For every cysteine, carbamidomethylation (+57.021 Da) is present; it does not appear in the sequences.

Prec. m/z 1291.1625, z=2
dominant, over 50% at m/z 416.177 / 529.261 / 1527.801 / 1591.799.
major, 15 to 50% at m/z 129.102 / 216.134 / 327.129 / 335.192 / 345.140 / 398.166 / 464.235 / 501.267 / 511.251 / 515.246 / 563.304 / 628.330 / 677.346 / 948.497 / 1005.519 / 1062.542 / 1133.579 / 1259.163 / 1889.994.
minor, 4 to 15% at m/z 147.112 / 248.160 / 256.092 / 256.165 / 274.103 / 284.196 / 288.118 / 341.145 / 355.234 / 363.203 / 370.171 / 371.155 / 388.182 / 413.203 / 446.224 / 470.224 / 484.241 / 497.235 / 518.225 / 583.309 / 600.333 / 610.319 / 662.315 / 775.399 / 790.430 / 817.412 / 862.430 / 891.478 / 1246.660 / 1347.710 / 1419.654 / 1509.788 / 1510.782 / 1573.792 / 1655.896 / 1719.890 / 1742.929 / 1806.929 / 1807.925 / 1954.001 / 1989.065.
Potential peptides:
- GSEAAIVFSKPM(+15.99)AITGGGTLNVESTK	firm, 99%
PTMs: oxidation on M12
Elemental formula: C111H185N29O39S
Bonds covered: 20 of 25
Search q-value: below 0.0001
Annotated peaks:
y1-H2O	129.102
y1	147.112
int SK	216.134
y2	248.160
b3-H2O	256.092
int AAI	256.165
b3	274.103
int AIV	284.196
int SEA	288.118
b4-H2O	327.129
y3	335.192
b4	345.140
int AAIV	355.234
int FSK	363.203
a5	388.182
b5-H2O	398.166
b5	416.177
y4-H2O	446.224
y4	464.235
a6	501.267
b6-H2O	511.251
b6	529.261
y5	563.304
a7	600.333
b7-H2O	610.319
b7	628.330
y6	677.346
b8	775.399
y7	790.430
b17^2+	817.412
b9	862.430
y8	891.478
y9	948.497
y10	1005.519
y11	1062.542
prec-CH4SO^2+	1259.163
y14	1347.710
y16-CH4SO	1527.801
y16-H2O	1573.792
y16	1591.799
y17-CH4SO	1655.896
y17	1719.890
y18-CH4SO	1742.929
y18	1806.929
y18 isotope	1807.925
y19-CH4SO	1889.994
y19	1954.001
y20-CH4SO	1989.065

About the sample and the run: The sample was prepared from Prevotella intermedia ATCC 25611 = DSM 20706. Experimental condition: strain: ATCC 25611; medium: brain-heart infusion and tryptic soy broth with hemin, vitamin K and cysteine; time: 24 h growth. The sample was digested using trypsin. The data come from Orbitrap Fusion Lumos.